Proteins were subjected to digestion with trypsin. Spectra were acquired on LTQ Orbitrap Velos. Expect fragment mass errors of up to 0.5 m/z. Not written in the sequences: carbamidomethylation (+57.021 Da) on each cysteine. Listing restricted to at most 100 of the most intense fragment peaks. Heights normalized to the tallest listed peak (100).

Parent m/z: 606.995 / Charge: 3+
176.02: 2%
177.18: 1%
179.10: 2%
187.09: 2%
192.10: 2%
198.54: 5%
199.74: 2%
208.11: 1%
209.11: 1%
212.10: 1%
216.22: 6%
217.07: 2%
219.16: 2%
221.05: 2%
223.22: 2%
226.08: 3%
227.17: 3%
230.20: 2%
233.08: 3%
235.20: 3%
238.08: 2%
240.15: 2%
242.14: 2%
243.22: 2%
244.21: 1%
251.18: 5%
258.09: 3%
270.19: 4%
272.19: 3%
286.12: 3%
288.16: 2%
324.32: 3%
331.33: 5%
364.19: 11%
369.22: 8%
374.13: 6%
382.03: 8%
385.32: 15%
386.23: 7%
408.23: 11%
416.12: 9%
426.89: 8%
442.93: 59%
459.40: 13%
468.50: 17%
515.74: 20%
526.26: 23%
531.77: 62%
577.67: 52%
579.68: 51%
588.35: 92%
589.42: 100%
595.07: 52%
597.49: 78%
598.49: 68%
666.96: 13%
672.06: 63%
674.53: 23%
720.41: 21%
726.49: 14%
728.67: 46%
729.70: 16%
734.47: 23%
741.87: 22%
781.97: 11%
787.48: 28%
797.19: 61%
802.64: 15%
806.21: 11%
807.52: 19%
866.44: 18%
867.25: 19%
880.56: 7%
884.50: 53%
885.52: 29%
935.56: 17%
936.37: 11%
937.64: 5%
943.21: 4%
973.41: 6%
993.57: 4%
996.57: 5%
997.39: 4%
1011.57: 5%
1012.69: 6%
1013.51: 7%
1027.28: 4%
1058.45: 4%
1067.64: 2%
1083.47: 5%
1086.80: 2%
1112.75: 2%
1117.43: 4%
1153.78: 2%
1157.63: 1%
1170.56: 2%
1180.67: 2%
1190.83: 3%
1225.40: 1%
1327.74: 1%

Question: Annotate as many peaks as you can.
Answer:
* 227.17 = b2
* 270.19 = y2-H2O
* 288.16 = y2
* 364.19 = b3
* 385.32 = y3
* 442.93 = y8²⁺
* 459.40 = b9-H2O²⁺ or b4-H2O
* 468.50 = b9²⁺
* 531.77 = y15³⁺
* 672.06 = y13²⁺
* 720.41 = b7
* 728.67 = y14²⁺
* 787.48 = y7
* 797.19 = y15²⁺
* 807.52 = b8
* 884.50 = y8
* 885.52 = y8 isotope
* 935.56 = b9
* 936.37 = b9 isotope
* 1012.69 = y9

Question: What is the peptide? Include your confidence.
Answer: PEHLTAASKPSVSEPLR
ID confidence: 99%

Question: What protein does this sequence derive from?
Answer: Flowering time control protein FPA (FPA, Q8LPQ9), residues 610 to 626 (not unique: other genes encoding it, 3).